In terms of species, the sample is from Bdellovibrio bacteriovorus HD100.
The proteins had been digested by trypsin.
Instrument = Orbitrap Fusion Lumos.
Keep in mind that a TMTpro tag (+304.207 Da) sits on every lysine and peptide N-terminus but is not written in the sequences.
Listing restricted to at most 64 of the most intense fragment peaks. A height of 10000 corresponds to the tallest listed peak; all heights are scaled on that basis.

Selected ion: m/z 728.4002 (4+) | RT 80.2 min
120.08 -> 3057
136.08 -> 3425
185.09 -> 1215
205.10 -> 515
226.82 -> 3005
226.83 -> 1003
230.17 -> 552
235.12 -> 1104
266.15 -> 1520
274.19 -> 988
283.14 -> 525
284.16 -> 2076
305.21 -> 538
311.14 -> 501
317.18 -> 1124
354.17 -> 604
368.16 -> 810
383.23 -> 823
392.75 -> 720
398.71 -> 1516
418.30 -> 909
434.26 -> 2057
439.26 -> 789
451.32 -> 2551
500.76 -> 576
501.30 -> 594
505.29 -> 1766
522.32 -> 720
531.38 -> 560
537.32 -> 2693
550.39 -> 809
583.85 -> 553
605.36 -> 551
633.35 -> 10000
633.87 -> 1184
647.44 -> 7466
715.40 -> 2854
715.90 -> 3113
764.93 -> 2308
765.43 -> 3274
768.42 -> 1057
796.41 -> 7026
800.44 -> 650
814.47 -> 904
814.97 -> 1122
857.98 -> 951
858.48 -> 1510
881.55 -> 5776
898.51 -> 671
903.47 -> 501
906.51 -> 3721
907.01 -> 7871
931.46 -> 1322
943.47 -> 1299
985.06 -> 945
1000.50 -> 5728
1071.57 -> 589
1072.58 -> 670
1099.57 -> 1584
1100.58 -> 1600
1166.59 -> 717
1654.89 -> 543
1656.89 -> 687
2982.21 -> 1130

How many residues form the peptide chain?
20 residues in total.

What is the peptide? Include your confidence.
EAQYFGVPSVVYTFHPHPVK [very high, 99%]

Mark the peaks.
y1 = 451.32, y2 = 550.39, y3 = 647.44, y4++ = 392.75, y5 = 881.55, y8++ = 633.87, y9++ = 715.40, y10++ = 764.93, y11++ = 814.47, y12++ = 857.98, y13++ = 906.51, b1 = 434.26, b2 = 505.29, b3 = 633.35, b4 = 796.41, b6 = 1000.50, b7 = 1099.57, a3 = 605.36, a4 = 768.42, a7 = 1071.57, int PS = 185.09, int FG = 205.10, int HP = 235.12, int VPS-H2O = 266.15, int YF-CO = 283.14, int VPS = 284.16, int YF = 311.14, int YFG = 368.16, int VPSV = 383.23, imm(F) = 120.08, imm(Y) = 136.08, tag ion = 305.21, y9++ 13C = 715.90, y10++ 13C = 765.43, y11++ 13C = 814.97, y12++ 13C = 858.48, y13++ 13C = 907.01, a7 13C = 1072.58, b7 13C = 1100.58